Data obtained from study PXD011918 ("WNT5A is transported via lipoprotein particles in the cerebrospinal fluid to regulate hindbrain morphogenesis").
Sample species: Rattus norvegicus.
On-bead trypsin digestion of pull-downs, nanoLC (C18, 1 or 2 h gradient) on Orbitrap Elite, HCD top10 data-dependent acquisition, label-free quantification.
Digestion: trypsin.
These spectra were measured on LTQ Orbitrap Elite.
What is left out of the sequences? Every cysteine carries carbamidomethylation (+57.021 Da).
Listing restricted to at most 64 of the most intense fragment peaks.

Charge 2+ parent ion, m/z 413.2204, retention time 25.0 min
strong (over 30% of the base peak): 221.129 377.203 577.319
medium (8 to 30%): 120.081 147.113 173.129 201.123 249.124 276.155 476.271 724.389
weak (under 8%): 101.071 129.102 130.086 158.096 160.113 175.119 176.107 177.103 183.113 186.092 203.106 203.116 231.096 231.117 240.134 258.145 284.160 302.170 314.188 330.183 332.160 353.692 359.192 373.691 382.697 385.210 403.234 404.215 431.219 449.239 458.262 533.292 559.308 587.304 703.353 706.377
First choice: TFTVTEK (confidence 0.90)
Modifications: none; Calculated monoisotopic mass: 824.4280 Da; Share of listed intensity explained: 87%; Bonds covered: 6 of 6; Order taken from the database: none
Fragment matches: immonium F 120.081 | y1-H2O 129.102 | y1-NH3 130.086 | y1 147.113 | int(TV-CO) 173.129 | int(TV-H2O) 183.113 | int(TV) 201.123 | a2 221.129 | int(TE) 231.096 | b2 249.124 | y2-H2O 258.145 | y2 276.155 | int(TVT-H2O) 284.160 | int(TVT) 302.170 | b3-H2O 332.160 | y6-H2O^2 353.692 | y3-H2O 359.192 | y3 377.203 | precursor-H2O^2 404.215 | b4 449.239 | y4-H2O 458.262 | y4 476.271 | y5-H2O 559.308 | y5 577.319 | y6-H2O 706.377 | y6 724.389